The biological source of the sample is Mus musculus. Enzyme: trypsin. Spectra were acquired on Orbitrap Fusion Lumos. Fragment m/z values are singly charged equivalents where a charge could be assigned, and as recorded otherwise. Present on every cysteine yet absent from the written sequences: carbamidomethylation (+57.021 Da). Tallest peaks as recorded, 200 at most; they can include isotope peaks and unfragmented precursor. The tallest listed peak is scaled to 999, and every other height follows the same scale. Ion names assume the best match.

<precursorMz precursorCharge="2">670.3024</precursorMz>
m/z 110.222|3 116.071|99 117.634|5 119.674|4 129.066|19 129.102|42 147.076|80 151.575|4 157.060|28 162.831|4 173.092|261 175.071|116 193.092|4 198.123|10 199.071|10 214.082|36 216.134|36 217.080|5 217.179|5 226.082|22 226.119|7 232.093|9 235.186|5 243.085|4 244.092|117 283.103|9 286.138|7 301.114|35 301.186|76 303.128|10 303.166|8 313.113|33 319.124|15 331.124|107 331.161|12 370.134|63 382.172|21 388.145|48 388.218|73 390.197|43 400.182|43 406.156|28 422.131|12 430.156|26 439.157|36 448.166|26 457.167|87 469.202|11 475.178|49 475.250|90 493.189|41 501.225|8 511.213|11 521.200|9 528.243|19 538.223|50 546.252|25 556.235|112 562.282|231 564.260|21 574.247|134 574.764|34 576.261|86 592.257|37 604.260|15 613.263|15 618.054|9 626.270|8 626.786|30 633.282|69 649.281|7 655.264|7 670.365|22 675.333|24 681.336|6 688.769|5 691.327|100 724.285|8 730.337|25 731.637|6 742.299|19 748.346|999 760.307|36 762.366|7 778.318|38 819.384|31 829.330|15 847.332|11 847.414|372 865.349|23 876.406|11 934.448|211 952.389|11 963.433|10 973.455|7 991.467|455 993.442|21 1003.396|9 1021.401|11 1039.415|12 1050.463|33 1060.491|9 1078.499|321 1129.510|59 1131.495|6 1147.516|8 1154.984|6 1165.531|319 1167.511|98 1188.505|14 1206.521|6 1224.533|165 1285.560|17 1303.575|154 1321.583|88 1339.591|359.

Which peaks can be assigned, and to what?
y(8)+ 748.346
y(11)+ 991.467
y(9)+ 847.414
p+ 1339.591
y(12)+ 1078.499
y(13)+ 1165.531
y(2)+ 173.092
y(6)+ 562.282
y(10)+ 934.448
b(14)+ 1224.533
b(7)-H2O+ 574.247
b(3)-H2O+ 244.092
b(2)+ 175.071
b(4)-H2O+ 331.124
y(7)+ 691.327
y(1)+ 116.071
b(13)+ 1167.511
y(5)+ 475.250
a(2)+ 147.076
y(3)+ 301.186
y(4)+ 388.218
b(6)-H2O+ 475.178
b(5)-H2O+ 388.145
internal-SSSK 390.197
b(6)+ 493.189
b(9)+ 778.318
b(7)+ 592.257
internal-SK 216.134
internal-SSG-H2O 214.082
b(9)-H2O+ 760.307
y(14)++ 626.786
b(5)+ 406.156
b(2)-H2O+ 157.060
y(8)-H2O+ 730.337
b(10)+ 865.349
a(7)+ 564.260
internal-SSSG 319.124
b(14)-NH3++ 604.260
internal-SGSV 331.161
b(12)+ 1039.415
b(12)-H2O+ 1021.401
b(11)+ 952.389
internal-SK-H2O 198.123
internal-ES-H2O 199.071
y(12)-H2O+ 1060.491
internal-SSG 232.093
y(13)-H2O+ 1147.516
internal-SSK 303.166
y(11)-H2O+ 973.455
internal-VGE 286.138
b(8)+ 649.281
b(14)-H2O+ 1206.521
internal-ES 217.080

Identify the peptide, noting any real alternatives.
SSSSGSVGESSSKGP, probability 99%

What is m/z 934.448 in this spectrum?
For m/z 934.448, the assignment is y(10)+: the last 10 residues (SVGESSSKGP), charge 1+.